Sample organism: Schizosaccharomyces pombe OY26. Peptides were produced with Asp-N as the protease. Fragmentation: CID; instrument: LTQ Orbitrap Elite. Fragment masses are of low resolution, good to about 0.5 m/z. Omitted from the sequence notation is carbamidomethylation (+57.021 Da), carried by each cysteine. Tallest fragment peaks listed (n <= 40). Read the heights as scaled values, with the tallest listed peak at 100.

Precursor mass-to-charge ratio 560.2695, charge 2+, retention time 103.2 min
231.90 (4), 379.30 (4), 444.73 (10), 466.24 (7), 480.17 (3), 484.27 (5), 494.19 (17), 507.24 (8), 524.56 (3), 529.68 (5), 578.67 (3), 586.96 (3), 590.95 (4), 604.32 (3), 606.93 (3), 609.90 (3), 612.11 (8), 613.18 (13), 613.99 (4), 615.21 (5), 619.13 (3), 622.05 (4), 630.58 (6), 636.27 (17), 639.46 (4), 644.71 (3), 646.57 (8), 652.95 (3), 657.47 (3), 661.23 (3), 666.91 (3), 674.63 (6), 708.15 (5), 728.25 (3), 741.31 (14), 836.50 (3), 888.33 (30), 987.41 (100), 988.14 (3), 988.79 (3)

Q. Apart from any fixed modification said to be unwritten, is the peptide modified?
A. The answer is no.

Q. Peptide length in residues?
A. 10 residues.

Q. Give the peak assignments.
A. y2 231.90; y3 379.30; y4 507.24; y5 636.27; y7 836.50; b5 484.27; b6 613.18; b7 741.31; b8 888.33; b9 987.41; b5-18 466.24; b6 13C 613.99

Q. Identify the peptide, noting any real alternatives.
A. DPASIEQFVN - firm